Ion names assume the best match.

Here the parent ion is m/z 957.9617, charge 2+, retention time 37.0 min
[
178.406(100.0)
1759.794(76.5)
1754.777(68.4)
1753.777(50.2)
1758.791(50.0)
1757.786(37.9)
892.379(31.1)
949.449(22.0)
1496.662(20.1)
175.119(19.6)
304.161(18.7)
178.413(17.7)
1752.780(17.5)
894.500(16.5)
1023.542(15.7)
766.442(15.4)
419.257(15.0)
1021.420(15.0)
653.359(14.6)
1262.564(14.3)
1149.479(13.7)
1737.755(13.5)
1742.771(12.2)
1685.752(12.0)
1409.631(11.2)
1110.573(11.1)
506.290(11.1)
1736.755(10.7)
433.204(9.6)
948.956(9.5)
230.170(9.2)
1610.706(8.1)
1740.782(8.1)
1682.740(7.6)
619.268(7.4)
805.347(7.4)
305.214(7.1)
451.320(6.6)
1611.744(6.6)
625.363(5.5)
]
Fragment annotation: {"175.12": "y1", "304.16": "y2", "305.21": "tag ion", "419.26": "b1", "433.20": "y3", "506.29": "b2", "619.27": "y5", "625.36": "a3", "653.36": "b3", "766.44": "b4", "805.35": "y6", "892.38": "y7", "894.50": "b5", "948.96": "parent-H2O++", "949.45": "parent-NH3++", "1021.42": "y8", "1023.54": "b6", "1110.57": "b7", "1149.48": "y9", "1262.56": "y10", "1409.63": "y11", "1496.66": "y12"}
Best candidate: [TMTpro]-NSFLQESWGEEER
Confidence in the match: 99%
Modified residues: a TMTpro tag on the N-terminus
Theoretical neutral mass: 1913.9080 Da
Precursor mass error: +0.4 ppm
Share of listed intensity explained: 38%
Bond coverage: 11 of 12
Protein match: Galectin-8 (LGALS8, O00214)
Location: 242-254
Protein's organism: Homo sapiens
Order not fixed by the main ion series: G9-E10

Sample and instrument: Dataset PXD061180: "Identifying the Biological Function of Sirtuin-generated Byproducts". Source species: Homo sapiens. Experimental condition: strain: HCT116; material: cell lysate; extract: soluble fraction after 48-58 °C heat gradient; multiplexed treatments: water control, O-acetyl-ADP-ribose, ADP-ribose, nicotinamide, NAD, AMP (1 mM each). enzyme=trypsin. Acquisition details: instrument Orbitrap Fusion Lumos, fragmentation HCD.